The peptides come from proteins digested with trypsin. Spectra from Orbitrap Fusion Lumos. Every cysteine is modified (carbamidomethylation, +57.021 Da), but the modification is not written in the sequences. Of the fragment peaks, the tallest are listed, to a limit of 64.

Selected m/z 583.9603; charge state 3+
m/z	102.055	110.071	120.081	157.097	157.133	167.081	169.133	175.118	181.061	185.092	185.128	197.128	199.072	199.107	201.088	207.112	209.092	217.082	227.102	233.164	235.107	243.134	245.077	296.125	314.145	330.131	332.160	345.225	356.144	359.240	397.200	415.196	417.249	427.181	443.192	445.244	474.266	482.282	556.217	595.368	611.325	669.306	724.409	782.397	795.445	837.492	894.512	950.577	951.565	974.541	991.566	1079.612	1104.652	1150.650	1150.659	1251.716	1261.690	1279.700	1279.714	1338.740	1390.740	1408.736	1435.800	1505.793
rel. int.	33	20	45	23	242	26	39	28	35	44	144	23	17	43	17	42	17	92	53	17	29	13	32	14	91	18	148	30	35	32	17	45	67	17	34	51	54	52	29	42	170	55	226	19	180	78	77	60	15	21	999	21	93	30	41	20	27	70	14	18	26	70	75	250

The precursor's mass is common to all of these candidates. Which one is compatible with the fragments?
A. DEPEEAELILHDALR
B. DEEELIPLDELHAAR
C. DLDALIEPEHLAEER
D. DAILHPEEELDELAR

A = DEPEEAELILHDALR.

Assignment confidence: near certain
Annotation:
102.055 immonium E
110.071 immonium H
175.118 y1
217.082 a2
245.077 b2
330.131 EEA internal
356.144 EPE internal
359.240 y3
427.181 PEEA internal
474.266 y4
611.325 y5
669.306 PEEAEL internal
724.409 y6
837.492 y7
950.577 y8
1079.612 y9
1150.659 y10
1261.690 y11-H2O
1279.700 y11
1390.740 y12-H2O
1408.736 y12
1505.793 y13